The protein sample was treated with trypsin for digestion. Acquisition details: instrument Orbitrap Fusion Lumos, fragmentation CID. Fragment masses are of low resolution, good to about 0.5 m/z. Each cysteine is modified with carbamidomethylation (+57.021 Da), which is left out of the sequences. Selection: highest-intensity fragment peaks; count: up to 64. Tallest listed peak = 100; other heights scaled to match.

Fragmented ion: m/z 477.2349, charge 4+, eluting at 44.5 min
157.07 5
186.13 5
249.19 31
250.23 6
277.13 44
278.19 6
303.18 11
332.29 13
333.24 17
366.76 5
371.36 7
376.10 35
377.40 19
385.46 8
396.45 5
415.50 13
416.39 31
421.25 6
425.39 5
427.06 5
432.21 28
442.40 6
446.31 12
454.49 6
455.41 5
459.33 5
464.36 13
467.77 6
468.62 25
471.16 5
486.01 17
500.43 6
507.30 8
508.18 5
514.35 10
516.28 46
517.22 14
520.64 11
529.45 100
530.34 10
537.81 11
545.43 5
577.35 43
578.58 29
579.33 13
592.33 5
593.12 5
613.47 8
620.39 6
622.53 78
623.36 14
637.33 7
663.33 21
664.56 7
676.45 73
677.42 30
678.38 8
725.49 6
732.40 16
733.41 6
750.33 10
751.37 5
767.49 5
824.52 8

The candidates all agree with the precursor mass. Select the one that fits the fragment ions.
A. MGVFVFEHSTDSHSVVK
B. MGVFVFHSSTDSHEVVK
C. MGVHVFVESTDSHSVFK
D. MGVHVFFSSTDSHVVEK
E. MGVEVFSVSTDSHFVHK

Candidate E, MGVEVFSVSTDSHFVHK.

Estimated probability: 0.99
Peak assignments:
486.01,y8 2+
529.45,y9 2+ +S
622.53,y11 2+ +SV
415.50,y11 3+
464.36,y12 3+ +F
516.28,b5
663.33,b6 +F
750.33,b7 +S
425.39,b8 2+ +V
468.62,b9 2+ +S
620.39,b12 2+ +TDS
613.47,y11-H2O 2+
732.40,b7-H2O
416.39,b8-H2O 2+
517.22,b5 13C
733.41,b7-H2O 13C
751.37,b7 13C